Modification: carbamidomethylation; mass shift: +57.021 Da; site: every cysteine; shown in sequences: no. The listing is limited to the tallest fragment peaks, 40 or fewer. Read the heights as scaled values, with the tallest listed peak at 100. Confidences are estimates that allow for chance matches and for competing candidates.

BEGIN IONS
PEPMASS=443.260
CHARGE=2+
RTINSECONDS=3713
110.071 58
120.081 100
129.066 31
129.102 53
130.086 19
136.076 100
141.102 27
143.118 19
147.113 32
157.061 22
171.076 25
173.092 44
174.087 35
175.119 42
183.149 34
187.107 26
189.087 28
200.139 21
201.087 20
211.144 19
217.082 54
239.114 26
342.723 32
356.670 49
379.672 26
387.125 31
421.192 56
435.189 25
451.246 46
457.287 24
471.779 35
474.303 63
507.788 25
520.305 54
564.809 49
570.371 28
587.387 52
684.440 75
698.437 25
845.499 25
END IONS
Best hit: NSPLVSRL
Confidence in the match: likely
Also possible: none
Labelled peaks: y4 (474.303) | y5 (587.387) | y6 (684.440) | y6^2+ (342.723) | y5-NH3 (570.371) | a2 (174.087)

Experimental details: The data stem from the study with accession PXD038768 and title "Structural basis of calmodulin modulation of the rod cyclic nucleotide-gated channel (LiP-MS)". The biological source of the sample is Bos taurus. Sample conditions: material: rod outer segment membranes. The enzyme used for digestion was trypsin. Tandem mass spectra were obtained on Orbitrap Exploris 480 by means of HCD fragmentation.